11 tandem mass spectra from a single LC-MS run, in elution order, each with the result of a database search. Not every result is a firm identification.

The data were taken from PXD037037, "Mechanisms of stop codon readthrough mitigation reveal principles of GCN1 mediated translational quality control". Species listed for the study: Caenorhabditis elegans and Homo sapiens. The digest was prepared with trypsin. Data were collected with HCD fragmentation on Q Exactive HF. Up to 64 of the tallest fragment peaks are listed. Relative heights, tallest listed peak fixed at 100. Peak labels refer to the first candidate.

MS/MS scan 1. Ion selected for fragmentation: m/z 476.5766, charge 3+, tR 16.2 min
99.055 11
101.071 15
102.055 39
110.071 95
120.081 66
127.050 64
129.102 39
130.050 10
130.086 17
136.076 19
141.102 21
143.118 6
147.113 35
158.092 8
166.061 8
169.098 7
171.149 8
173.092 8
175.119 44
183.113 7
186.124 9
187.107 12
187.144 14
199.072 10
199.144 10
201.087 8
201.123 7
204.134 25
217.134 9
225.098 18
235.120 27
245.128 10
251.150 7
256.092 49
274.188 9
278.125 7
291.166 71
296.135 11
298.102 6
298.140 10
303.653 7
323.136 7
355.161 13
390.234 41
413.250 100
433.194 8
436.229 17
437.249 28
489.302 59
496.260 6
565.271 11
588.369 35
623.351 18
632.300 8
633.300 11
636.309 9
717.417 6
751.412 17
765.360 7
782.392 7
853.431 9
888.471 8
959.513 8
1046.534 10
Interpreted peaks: y1 +R (175.119), y2 +V (274.188), y3 +Y (437.249), y4 +K(+58.01) (623.351), y5 +Q (751.412), y6 +H (888.471), y7 +A (959.513), y8 +S (1046.534), b2 +FP (245.128), y1-NH3 (158.092), y6-NH3 2+ (436.229), a2 (217.134), int(HSA-H2O) (278.125), int(HSA) (296.135), int(HSAH) (433.194), imm. Q (101.071), imm. H (110.071), imm. F (120.081), imm. Y (136.076)
Best match: FPHSAHQK(+58.01)YVR [0.75]

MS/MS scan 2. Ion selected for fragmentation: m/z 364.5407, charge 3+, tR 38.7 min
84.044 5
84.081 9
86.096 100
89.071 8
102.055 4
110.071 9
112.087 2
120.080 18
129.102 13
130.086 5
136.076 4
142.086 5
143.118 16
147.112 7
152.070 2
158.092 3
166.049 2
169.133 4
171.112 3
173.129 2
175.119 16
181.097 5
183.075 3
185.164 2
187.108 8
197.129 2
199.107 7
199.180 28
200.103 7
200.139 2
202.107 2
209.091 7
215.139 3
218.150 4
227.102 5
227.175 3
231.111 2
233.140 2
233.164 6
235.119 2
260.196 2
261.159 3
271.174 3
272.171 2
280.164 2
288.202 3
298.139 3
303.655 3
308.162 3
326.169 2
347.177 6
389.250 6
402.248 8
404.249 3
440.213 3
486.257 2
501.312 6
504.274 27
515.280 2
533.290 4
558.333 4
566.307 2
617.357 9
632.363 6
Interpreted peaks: y1 +K (147.112), y2 +A (218.150), y3 +K(+58.01) (404.249), y4 +E (533.290), y5 +V (632.363), b2 +AQ (200.103), y1-H2O (129.102), y1-NH3 (130.086), y2-H2O (200.139), y4-H2O (515.280), b2-NH3 (183.075), int(VEK(+58.01)A) (486.257), imm. E-H2O (84.044), imm. K-NH3 (84.081), imm. L/I (86.096), imm. E (102.055), imm. F (120.080)
Best match: AQFLVEK(+58.01)AK [0.75]

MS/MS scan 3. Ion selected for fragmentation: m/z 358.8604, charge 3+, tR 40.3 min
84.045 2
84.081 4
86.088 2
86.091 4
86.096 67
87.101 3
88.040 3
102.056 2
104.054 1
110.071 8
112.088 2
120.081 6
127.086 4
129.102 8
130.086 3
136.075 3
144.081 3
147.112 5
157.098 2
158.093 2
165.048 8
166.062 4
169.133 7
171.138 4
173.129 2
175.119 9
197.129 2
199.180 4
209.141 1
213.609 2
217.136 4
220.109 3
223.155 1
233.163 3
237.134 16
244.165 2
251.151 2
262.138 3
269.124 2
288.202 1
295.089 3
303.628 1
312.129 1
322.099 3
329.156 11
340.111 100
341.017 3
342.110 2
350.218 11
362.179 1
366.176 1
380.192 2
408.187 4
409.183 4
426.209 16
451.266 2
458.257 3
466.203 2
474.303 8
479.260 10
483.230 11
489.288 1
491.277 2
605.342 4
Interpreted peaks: y1 +R (175.119), y3 +D(-18.01)G (329.156), y4 +P (426.209), y4 2+ (213.609), y5 +G (483.230), b2 +VH (237.134), b3 +I (350.218), b4 +E (479.260), y1-NH3 (158.093), y3-NH3 (312.129), y4-NH3 (409.183), y5-NH3 (466.203), a2 (209.141), a4 (451.266), int(HI-CO) (223.155), int(HI) (251.151), int(HIE-H2O) (362.179), int(HIE) (380.192), imm. E-H2O (84.045), imm. L/I (86.096), imm. E (102.056), imm. H (110.071), imm. R-NH3 (112.088), imm. L/I M+1 (87.101)
Best match: VHIEIGPD(-18.01)GR [0.85]
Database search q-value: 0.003; Residues whose order the peaks leave open: V1-H2, D8-G9

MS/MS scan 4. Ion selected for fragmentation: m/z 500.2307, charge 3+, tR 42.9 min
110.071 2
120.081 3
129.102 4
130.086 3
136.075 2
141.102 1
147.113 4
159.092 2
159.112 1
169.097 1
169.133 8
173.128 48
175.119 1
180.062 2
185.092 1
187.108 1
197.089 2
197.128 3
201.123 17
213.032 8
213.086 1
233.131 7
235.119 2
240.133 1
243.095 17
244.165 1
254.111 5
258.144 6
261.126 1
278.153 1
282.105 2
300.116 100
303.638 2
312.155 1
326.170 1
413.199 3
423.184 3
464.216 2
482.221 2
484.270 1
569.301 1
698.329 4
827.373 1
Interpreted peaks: nothing assigned
Best match: no confident match

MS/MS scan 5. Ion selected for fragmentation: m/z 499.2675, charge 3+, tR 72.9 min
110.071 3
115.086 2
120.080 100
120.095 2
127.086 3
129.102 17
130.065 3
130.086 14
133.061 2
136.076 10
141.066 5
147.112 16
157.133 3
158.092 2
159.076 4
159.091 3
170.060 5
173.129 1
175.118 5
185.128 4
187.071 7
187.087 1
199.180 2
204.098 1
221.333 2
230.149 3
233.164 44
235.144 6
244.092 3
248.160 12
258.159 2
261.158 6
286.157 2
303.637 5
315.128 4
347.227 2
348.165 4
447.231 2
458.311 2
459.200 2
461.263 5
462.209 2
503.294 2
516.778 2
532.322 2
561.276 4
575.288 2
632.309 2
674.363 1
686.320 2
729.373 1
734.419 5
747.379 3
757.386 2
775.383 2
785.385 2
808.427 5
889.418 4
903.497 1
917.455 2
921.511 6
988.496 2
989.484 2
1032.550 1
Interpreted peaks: y1 +K (147.112), y2 +T (248.160), y3 +V (347.227), y7 (808.427), y8 +L (921.511), b2 +FI (261.158), b7 (785.385), y1-H2O (129.102), y1-NH3 (130.086), y2-H2O (230.149), y8-H2O (903.497), y9-NH3 (1032.550), y9-NH3 2+ (516.778), a2 (233.164), a7 (757.386), int(IA-CO) (157.133), int(AD-CO) (159.076), int(IA) (185.128), int(AD) (187.071), int(DQ) (244.092), int(ADQ) (315.128), int(LD(-18.01)H) (348.165), int(D(-18.01)HLN) (462.209), imm. H (110.071), imm. F (120.080)
Best match: FIADQLD(-18.01)HLNVTK [0.85]
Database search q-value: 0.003; Residues whose order the peaks leave open: F1-I2, A3-Q5, H8-N10

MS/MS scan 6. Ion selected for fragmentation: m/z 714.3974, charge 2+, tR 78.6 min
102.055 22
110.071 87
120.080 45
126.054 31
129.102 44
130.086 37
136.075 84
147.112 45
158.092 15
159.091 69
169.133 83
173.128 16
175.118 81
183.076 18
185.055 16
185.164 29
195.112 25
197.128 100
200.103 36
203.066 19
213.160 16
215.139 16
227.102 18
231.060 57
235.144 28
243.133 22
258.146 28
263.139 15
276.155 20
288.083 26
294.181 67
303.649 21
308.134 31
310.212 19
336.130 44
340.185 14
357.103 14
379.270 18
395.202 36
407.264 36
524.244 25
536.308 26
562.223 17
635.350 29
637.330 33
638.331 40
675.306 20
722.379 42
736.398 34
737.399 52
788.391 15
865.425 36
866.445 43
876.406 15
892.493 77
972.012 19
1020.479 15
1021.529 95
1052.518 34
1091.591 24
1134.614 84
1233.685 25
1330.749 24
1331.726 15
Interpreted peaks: y1 +R (175.118), y5 (635.350), y6 +S (722.379), y8 +GL (892.493), y9 +E (1021.529), y10 +I (1134.614), y11 +V (1233.685), b2 +PP (195.112), b3 +V (294.181), b4 +I (407.264), b5 +E (536.308), y1-NH3 (158.092), a4 (379.270), int(GLS) (258.146), int(PVI) (310.212), imm. E (102.055), imm. Y (136.075)
Best match: PPVIEGLSPTVYR [0.99]
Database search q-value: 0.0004; Residues whose order the peaks leave open: G6-L7, P9-Y12

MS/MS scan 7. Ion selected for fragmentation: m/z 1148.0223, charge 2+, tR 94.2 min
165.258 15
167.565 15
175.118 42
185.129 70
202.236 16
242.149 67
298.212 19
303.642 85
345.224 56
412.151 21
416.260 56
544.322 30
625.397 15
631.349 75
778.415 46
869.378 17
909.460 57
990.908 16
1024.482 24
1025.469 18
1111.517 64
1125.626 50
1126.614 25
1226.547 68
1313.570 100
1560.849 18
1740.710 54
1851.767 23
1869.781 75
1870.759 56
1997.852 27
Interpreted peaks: y1 +R (175.118), y3 +GL (345.224), y4 +A (416.260), y5 +Q (544.322), y6 +S (631.349), y7 +F (778.415), y8 +M (909.460), y9 +D (1024.482), y10 +S (1111.517), y11 +D (1226.547), y12 +S (1313.570), y16 (1740.710), y17 +E (1869.781), y18 +Q (1997.852), b2 +AI (185.129), b3 +L (298.212), b8 (869.378), y17-H2O (1851.767), y18-NH3 2+ (990.908), int(LQ) (242.149)
Best match: AILQEN(-17.03)GC(+57.02)LSDSDMFSQAGLR [0.70]

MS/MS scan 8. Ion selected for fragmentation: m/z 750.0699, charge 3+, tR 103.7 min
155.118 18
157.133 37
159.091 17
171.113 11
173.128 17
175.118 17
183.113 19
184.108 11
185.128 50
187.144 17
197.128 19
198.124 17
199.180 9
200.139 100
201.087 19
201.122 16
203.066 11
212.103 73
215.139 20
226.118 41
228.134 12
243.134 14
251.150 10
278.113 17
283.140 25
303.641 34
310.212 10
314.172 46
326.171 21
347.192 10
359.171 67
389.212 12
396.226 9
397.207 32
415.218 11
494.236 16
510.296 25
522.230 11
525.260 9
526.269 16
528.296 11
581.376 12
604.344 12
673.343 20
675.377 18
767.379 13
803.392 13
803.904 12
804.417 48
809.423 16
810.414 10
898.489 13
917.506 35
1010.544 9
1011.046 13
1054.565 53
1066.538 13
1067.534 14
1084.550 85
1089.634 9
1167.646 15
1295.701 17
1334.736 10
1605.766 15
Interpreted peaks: y1 +R (175.118), y6 (604.344), y7 +A (675.377), y8 +E (804.417), y9 +L (917.506), y10 +H (1054.565), y11 +I (1167.646), y12 +Q (1295.701), y19 2+ (1010.544), b2 +NI (228.134), a2 (200.139), int(PQG) (283.140), int(LEA) (314.172), int(IPQG) (396.226), y19 2+ M+1 (1011.046)
Best match: NIPQGLESIQIHLEASAASLR isolated at M+1 [0.50]; else NIPQ(+0.98)GLESIQIHLEASAASLR [0.10]; else NIPQGLESIQ(+0.98)IHLEASAASLR [0.05]

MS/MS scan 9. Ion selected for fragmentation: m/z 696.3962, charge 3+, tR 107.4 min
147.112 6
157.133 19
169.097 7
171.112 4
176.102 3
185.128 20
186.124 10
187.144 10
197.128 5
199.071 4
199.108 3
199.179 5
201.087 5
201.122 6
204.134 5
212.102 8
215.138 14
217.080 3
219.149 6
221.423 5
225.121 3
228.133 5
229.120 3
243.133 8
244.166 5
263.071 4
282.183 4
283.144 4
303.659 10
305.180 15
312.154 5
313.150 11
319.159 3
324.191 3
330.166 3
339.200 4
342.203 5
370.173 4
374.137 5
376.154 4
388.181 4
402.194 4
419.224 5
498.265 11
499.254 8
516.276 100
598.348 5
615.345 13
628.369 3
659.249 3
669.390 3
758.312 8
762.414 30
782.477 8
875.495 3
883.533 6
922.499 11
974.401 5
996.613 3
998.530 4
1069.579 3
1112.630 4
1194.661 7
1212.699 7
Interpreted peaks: y1 +K (147.112), y2 +G (204.134), y3 +T (305.180), y4 +N (419.224), y5 +P (516.276), y6 +V (615.345), y7 +F (762.414), y8 +I (875.495), b2 +LA (185.128), b6 (669.390), b7 +L (782.477), b9 +TL (996.613), y2-H2O (186.124), y4-NH3 (402.194), y5-H2O (498.265), y5-NH3 (499.254), b11-H2O (1194.661), a2 (157.133), int(GL) (171.112), int(LT-CO) (187.144), int(VP) (197.128), int(DT-H2O) (199.071), int(AE) (201.087), int(PN) (212.102), int(LT) (215.138), int(DT) (217.080), int(TLD-H2O) (312.154), int(PNT) (313.150), int(TLD) (330.166), int(PNTG) (370.173)
Best match: LAEGLK(+57.02)LTLDTIFVPNTGK [0.70]

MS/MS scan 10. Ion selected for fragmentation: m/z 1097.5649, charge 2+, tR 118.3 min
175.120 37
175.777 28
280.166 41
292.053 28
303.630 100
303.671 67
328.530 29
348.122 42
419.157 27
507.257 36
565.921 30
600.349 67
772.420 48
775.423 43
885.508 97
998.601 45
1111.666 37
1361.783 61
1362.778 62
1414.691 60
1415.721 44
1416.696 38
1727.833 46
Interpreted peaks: y1 +R (175.120), y5 (600.349), y7 +TA (772.420), y8 +L (885.508), y9 +I (998.601), y10 +L (1111.666), y12 +SY (1361.783), int(AEM(+15.99)) (348.122), y12 M+1 (1362.778)
Best match: VAAEM(+15.99)WQSYLILTAPLSQR isolated at M+1 [0.60]; else VAAEM(+15.99)WQ(+0.98)SYLILTAPLSQR [0.25]
Deamidation and a 13C precursor both add about 1 Da.

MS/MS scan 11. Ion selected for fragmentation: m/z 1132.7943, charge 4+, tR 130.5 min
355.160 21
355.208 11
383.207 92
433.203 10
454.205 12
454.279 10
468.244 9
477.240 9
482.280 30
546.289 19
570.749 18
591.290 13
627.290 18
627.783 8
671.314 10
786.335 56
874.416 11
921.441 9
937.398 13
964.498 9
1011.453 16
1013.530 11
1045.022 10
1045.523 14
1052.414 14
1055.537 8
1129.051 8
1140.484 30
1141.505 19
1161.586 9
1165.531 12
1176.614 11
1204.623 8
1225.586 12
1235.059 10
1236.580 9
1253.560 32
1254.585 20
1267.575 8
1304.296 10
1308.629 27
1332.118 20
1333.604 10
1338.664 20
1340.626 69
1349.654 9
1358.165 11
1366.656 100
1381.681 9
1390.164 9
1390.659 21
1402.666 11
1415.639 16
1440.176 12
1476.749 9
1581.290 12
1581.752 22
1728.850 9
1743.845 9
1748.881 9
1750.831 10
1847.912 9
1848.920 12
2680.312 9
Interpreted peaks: y4 (433.203), y5 +L (546.289), y8 +EM(+15.99)D (937.398), y9 +D (1052.414), y12 +HLI (1415.639), y22 2+ (1235.059), y24 2+ +PN (1340.626), y25 2+ +V (1390.164), y28 2+ +PWV (1581.290), b6 (671.314), b7 +D (786.335), b9 +PQ (1011.453), b10 +E (1140.484), b10 2+ (570.749), b11 +L (1253.560), b11 2+ (627.290), b12 +L (1366.656), b15 +PWV (1748.881), b16 +V (1847.912), y14-H2O (1581.752), y24-CH4SO 2+ (1308.629), y24-NH3 2+ (1332.118), y25-CH4SO 2+ (1358.165), b12-NH3 (1349.654), b17-NH3 2+ (964.498), a12 (1338.664), int(PQE) (355.160), int(PWV) (383.207), int(PNNQ) (454.205), int(PQEL) (468.244), y25 2+ M+1 (1390.659), b16 M+1 (1848.920)
Best match: DNDGRLDPQELLPWVVPNNQGIAQEEALHLIDEM(+15.99)DLNGDK isolated at M+1 [0.45]; else DNDGRLDPQELLPWVVPN(+0.98)NQGIAQEEALHLIDEM(+15.99)DLNGDK [0.10]; else DNDGRLDPQELLPWVVPNN(+0.98)QGIAQEEALHLIDEM(+15.99)DLNGDK [0.10]